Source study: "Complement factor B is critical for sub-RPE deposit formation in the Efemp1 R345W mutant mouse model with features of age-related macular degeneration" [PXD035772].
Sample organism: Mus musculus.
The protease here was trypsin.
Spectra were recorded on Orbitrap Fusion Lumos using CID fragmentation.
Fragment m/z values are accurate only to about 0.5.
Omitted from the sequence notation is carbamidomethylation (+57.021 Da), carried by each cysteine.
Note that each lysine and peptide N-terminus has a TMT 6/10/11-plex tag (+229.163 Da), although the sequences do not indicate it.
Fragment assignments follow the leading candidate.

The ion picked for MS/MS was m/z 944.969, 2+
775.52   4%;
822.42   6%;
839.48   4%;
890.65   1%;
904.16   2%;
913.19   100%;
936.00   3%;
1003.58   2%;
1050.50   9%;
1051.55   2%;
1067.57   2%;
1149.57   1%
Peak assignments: y7 (839.48) | prec-H2O(2+) (936.00) | b7 (1050.50) | b7 13C (1051.55) | y9 (1067.57) | b8 (1149.57)
Best candidate: YGQEDIDVM[Oxidation]GLTFR (confidence 60%)